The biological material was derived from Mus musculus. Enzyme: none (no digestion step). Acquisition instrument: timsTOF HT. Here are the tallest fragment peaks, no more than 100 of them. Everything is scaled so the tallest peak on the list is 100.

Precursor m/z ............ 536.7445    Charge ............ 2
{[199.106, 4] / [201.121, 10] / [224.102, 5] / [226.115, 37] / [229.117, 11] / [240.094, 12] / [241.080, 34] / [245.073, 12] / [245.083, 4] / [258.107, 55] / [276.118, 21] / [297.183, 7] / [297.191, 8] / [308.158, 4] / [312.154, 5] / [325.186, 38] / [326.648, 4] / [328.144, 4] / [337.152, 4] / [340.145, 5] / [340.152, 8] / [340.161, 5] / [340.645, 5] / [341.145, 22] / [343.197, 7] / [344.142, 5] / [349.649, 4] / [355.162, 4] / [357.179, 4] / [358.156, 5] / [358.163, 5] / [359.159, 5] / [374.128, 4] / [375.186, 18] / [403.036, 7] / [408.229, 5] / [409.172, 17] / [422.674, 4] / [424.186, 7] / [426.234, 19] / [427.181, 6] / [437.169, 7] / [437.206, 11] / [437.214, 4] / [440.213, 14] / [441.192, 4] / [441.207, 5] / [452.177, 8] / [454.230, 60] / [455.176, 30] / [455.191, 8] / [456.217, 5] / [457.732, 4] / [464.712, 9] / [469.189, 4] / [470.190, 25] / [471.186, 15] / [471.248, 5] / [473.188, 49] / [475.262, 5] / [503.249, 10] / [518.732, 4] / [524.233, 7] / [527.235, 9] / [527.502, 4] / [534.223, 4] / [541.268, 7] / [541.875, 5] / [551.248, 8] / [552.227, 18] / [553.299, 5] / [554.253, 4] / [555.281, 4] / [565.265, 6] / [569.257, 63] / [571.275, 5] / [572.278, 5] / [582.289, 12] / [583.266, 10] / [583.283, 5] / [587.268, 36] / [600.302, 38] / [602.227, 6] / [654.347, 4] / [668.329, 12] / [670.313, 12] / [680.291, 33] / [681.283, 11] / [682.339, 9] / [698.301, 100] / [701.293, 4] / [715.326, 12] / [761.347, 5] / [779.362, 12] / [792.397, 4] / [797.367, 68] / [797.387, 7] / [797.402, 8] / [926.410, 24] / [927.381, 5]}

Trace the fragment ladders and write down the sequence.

Taking the precursor at m/z 536.7445 with its charge of 2+, we get a neutral mass of 1071.474 Da.

y series, read from the C-terminus, beginning at water plus a proton (19.018):
y2 276.118: +257.100 = a gap that fits A + W, or E + Q (order open)
y3 375.186: +99.068 = V
y4 503.249: +128.063 = Q
y5 600.302: +97.053 = P
y6 715.326: +115.024 = D
MH+ exceeds the last y ion by 357.16, corresponding to a gap, left open

b ladder as read from the N-terminus, with a proton (1.007) as the base:
b2 229.117: +228.110 = a gap that fits D + L/I, or E + V, or M + P (order open)
b3 358.163: +129.046 = E
b4 473.188: +115.025 = D
b6 698.301: +225.113 = a gap that fits P + Q (order open)
b7 797.367: +99.066 = V
b8 926.410: +129.043 = E
Going from the last b ion to the whole peptide (MH+ minus water): 128.06 = Q

So far the sequence reads [228.110]EDPQVEQ, with masses in place of the unread parts.

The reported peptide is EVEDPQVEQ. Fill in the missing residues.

228.110 Da is EV, whose residues add up to 228.111.
Peptide mass: 1071.472 Da (calculated).

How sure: firm
Annotated peaks:
201.121  a2
229.117  b2
258.107  y2-18
276.118  y2
325.186  int(PQV)
340.152  b3-18
341.145  int(DPQ)
357.179  y3-18
358.163  b3
375.186  y3
440.213  int(DPQV)
454.230  int(PQVE)
455.176  b4-18
470.190  int(EDPQ)
473.188  b4
503.249  y4
552.227  b5-18
582.289  y5-18
583.266  y5-17
600.302  y5
680.291  b6-18
681.283  b6-17
698.301  b6
715.326  y6
779.362  b7-18
797.367  b7
926.410  b8